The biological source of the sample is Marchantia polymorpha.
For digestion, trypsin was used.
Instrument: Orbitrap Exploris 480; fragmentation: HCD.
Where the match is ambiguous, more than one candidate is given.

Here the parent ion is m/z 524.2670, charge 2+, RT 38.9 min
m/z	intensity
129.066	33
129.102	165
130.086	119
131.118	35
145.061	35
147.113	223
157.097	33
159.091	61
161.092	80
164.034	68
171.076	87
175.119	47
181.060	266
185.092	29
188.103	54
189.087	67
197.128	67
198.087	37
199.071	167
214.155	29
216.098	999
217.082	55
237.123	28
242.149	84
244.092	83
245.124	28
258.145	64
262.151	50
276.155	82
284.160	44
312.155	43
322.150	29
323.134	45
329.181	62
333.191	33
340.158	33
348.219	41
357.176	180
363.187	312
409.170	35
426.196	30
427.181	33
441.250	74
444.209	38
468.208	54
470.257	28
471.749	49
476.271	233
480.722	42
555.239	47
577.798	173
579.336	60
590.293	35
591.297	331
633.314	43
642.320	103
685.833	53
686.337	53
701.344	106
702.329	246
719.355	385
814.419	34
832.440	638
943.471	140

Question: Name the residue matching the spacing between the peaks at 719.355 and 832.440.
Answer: Peak-to-peak difference 113.085; matches leucine or isoleucine (L/I), residue mass 113.084.

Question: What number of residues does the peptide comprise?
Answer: 9 residues long.

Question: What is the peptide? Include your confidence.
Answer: SQIQDLSEK
How sure: high, 99%

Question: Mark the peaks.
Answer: b2 (216.098), y7 (832.440), y6 (719.355), y5 (591.297), y3 (363.187), y6-NH3 (702.329), y4 (476.271), y1 (147.113), IQD internal (357.176), b2-NH3 (199.071), y1-H2O (129.102), y8-NH3 (943.471), y1-NH3 (130.086), y6-H2O (701.344), QI internal (242.149), QD internal (244.092), y2 (276.155), SE-CO internal (189.087), y2-H2O (258.145), b3 (329.181), SE internal (217.082), a2 (188.103), y8-H2O^2 (471.749), b5-NH3 (555.239), b3-NH3 (312.155), QDLS internal (444.209), b2-H2O (198.087), QI-CO internal (214.155), IQDL internal (470.257)